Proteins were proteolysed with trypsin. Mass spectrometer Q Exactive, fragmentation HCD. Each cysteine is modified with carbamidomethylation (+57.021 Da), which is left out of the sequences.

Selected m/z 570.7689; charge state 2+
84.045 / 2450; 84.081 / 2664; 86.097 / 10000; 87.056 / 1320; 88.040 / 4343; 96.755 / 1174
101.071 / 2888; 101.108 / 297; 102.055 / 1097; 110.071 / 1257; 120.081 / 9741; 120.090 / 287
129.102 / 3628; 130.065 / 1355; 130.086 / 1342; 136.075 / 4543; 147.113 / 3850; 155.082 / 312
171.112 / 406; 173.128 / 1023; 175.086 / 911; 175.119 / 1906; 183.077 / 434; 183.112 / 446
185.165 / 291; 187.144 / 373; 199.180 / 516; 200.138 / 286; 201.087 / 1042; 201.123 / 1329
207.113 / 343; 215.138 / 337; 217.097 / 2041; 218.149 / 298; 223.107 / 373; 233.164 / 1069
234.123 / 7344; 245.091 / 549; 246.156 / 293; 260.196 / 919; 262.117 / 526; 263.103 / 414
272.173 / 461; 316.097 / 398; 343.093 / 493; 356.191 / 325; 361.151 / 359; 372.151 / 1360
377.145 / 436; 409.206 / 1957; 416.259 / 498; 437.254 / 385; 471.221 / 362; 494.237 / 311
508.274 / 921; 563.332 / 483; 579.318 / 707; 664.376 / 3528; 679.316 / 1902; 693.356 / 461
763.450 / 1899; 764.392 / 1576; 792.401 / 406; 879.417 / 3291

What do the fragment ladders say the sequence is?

The precursor ion at m/z 570.7689 carries charge 2+, so its neutral mass is 1139.523 Da.

y-ion series, C-terminus onward, starting at 19.018 (water plus a proton):
y1 147.113: +128.095 = K
y3 409.206: +262.093 = a gap that could be D + F, or M + M
y4 508.274: +99.068 = V
y5 579.318: +71.044 = A
y6 693.356: +114.038 = N
y7 764.392: +71.036 = A
Step from the last y ion to MH+: 376.14 = unidentified residues

b series | from N-terminus | start H+ (1.007):
b2 262.117: +261.110 = a gap that could be F + N
b3 377.145: +115.028 = D

So far the sequence reads [261.110]DANAV[262.093]K, with masses in place of the unread parts.

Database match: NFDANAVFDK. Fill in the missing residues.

261.110: NF, 261.111 by calculation
262.093: FD, 262.095 by calculation
Its calculated mass is 1139.525 Da, and the precursor gives 1139.523.

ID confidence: 99%
What each peak is: 84.081 is K-NH3 immonium; 87.056 is a1; 88.040 is D immonium; 101.108 is K immonium; 120.081 is F immonium; 129.102 is y1-H2O; 130.086 is y1-NH3; 147.113 is y1; 234.123 is a2; 245.091 is b2-NH3; 262.117 is b2; 356.191 is int ANAV; 372.151 is int DANA; 377.145 is b3; 409.206 is y3; 508.274 is y4; 579.318 is y5; 693.356 is y6; 764.392 is y7
Probably co-isolated: YSQVTFGLAR, 2+, precursor 571.30. Ions: 175.119 is y1; 246.156 is y2; 416.259 is y4; 563.332 is y5; 664.376 is y6; 763.450 is y7